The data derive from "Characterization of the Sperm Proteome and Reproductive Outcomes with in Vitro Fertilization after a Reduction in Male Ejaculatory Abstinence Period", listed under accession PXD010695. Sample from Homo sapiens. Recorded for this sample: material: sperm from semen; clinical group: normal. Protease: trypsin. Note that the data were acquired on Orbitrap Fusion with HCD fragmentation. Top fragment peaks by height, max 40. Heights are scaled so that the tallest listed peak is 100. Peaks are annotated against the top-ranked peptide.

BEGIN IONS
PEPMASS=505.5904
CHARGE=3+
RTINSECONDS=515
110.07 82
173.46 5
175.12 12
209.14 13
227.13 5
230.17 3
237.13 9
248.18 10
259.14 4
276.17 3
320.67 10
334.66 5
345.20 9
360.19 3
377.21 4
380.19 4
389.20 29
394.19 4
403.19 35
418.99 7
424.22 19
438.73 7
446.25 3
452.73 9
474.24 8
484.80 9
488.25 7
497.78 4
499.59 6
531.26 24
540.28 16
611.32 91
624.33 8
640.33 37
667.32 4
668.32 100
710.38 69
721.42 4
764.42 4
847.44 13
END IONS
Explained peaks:
- y1, 175.12
- y2, 276.17
- y3, 377.21
- y4, 540.28
- y5, 611.32
- y6, 710.38
- y7, 847.44
- y7++, 424.22
- b1, 345.20
- b2, 474.24
- b3, 531.26
- b4, 668.32
- b4++, 334.66
- b5++, 403.19
- b6++, 452.73
- b7++, 488.25
- y2-NH3, 259.14
- y3-NH3, 360.19
- b5-H2O++, 394.19
- a2, 446.25
- a4, 640.33
- parent-H2O+++, 499.59
- internal HV-CO, 209.14
- internal HV, 237.13
- imm H, 110.07
- cleaved tag, 230.17
Putative IDs:
1. [TMT6plex]-DEGHHVAYTTR, probability 99%
Modifications: a TMT 6/10/11-plex tag on the N-terminus
Explained intensity: 84%
Bond coverage: 10 of 10
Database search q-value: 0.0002
From protein: Mucin-2 (MUC2, Q02817)
Measured neutral mass: 1513.749 Da
Order not shown by the fragments: none